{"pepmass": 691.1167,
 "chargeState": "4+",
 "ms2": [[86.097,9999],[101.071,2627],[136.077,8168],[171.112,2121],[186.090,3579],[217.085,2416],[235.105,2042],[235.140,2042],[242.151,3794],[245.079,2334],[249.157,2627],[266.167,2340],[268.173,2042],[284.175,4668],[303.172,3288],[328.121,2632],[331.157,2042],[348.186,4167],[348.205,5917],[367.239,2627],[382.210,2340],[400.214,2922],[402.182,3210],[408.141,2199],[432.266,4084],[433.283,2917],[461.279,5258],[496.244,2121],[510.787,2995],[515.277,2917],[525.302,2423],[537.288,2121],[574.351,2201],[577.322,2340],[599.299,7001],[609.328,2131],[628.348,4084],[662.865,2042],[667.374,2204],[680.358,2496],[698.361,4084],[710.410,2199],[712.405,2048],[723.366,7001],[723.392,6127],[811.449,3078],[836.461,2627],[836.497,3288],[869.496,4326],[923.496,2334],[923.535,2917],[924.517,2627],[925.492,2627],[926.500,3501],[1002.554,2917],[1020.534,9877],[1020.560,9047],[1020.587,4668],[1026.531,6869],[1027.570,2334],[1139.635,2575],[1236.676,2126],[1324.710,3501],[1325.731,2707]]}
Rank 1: LAYLLQQTDEYVANLTNLVWEHK 0.99
Modified residues: none; Chemical formula: C127H193N31O38; Theoretical neutral mass: 2760.4123 Da; Bonds covered: 12 of 22; Protein: SWI/SNF-related matrix-associated actin-dependent regulator of chromatin subfamily A member 2 (SMARCA2, P51531); Location: 526-548; Species: Homo sapiens; Precursor neutral mass: 2760.438 Da; Order taken from the database: L1-Y3, Q6-Y11, A13-N14, W20-E21, H22-K23
Fragment ions: 284.175 = y2 +HK, 599.299 = y4 +WE, 698.361 = y5 +V, 811.449 = y6 +L, 925.492 = y7 +N, 1026.531 = y8 +T, 1139.635 = y9 +L, 1324.710 = y11 +AN, 662.865 = y11^2+, 712.405 = y12^2+ +V, 348.186 = b3 +LAY, 461.279 = b4 +L, 574.351 = b5 +L, 680.358 = y5-H2O, 433.283 = a4, 408.141 = int(DEY), 86.097 = imm L/I, 101.071 = imm Q, 136.077 = imm Y

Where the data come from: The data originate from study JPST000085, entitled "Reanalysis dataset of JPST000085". Sampled organism(s): Homo sapiens. Recorded for this sample: strain: 585A1 induced pluripotent stem cell line; material: cells. Digest: trypsin. Note that the instrument was TripleTOF 5600.